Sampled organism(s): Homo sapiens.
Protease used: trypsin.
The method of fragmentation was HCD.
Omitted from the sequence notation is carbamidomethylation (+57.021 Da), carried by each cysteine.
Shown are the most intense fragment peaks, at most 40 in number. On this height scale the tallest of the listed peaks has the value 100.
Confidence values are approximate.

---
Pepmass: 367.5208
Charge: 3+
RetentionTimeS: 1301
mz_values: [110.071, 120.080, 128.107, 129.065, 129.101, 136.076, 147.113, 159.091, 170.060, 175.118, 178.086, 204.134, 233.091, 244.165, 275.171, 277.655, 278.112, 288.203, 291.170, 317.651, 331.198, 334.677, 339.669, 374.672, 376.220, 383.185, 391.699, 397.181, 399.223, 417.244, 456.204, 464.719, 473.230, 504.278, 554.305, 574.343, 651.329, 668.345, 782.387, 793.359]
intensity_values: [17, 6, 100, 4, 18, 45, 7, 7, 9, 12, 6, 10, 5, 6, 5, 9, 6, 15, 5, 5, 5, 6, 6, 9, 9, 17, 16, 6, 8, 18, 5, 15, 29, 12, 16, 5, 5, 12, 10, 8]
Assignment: (ac)-LYNNHEIR
Match probability: 99%
Intensity explained: 68%; Protein's organism: Homo sapiens; Measured neutral mass: 1099.541 Da; Residues whose order the peaks leave open: none
Assignments: 128.107: a1 | 136.076: Imm-Y | 473.230: y7^2 | 417.244: y3 | 383.185: y6-NH3^2 | 110.071: Imm-H | 391.699: y6^2 | 554.305: y4 | 288.203: y2 | 464.719: y7-NH3^2 | 668.345: y5 | 175.118: y1 | 782.387: y6 | 277.655: y4^2 | 278.112: int. YN | 334.677: y5^2 | 291.170: a2